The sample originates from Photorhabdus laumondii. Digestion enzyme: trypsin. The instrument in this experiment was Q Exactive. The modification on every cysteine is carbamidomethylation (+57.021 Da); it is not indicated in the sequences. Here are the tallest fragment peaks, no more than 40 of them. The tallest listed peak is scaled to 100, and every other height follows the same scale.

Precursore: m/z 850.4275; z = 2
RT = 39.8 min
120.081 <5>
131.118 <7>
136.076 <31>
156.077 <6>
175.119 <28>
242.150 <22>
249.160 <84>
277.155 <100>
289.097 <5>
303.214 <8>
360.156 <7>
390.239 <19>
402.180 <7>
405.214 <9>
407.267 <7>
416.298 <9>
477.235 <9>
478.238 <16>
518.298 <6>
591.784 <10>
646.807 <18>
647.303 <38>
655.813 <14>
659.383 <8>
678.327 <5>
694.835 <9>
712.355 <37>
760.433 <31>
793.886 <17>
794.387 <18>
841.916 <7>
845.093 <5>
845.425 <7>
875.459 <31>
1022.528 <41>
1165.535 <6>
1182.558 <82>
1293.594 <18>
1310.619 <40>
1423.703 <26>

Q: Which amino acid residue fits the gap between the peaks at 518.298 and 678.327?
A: The spacing of 160.029 matches cysteine (C) with carbamidomethylation, whose residue mass is 160.031.

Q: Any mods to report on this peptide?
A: The answer is no.

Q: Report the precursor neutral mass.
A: 1698.840 Da = 2 × (m/z − 1.00728).

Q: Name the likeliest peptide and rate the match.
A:
#1 IYLQCFDTNELKR, firm, 99%

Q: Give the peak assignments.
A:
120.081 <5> [imm F]
131.118 <7> [unknown]
136.076 <31> [imm Y]
156.077 <6> [unknown]
175.119 <28> [y1]
242.150 <22> [int(LQ)]
249.160 <84> [a2]
277.155 <100> [b2]
289.097 <5> [int(QC)]
303.214 <8> [y2]
360.156 <7> [unknown]
390.239 <19> [b3]
402.180 <7> [int(LQC)]
405.214 <9> [int(YLQ)]
407.267 <7> [unknown]
416.298 <9> [y3]
477.235 <9> [unknown]
478.238 <16> [unknown]
518.298 <6> [b4]
591.784 <10> [y9(2+)]
646.807 <18> [y10-H2O(2+)]
647.303 <38> [y10-NH3(2+)]
655.813 <14> [y10(2+)]
659.383 <8> [y5]
678.327 <5> [b5]
694.835 <9> [unknown]
712.355 <37> [y11(2+)]
760.433 <31> [y6]
793.886 <17> [y12(2+)]
794.387 <18> [y12(2+) isotope]
841.916 <7> [parent-NH3(2+)]
845.093 <5> [unknown]
845.425 <7> [unknown]
875.459 <31> [y7]
1022.528 <41> [y8]
1165.535 <6> [y9-NH3]
1182.558 <82> [y9]
1293.594 <18> [y10-NH3]
1310.619 <40> [y10]
1423.703 <26> [y11]

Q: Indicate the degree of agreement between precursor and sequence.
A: Compared with the calculated m/z (850.4272), the error amounts to +0.3 ppm.

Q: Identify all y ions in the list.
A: y1, y2, y3, y5, y6, y7, y8, y9, y10, y11 and y12.

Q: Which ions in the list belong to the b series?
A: b2, b3, b4 and b5.

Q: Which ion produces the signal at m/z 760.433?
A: The peak at m/z 760.433 is the ion y6, which here means the last 6 residues (TNELKR), charge 1+.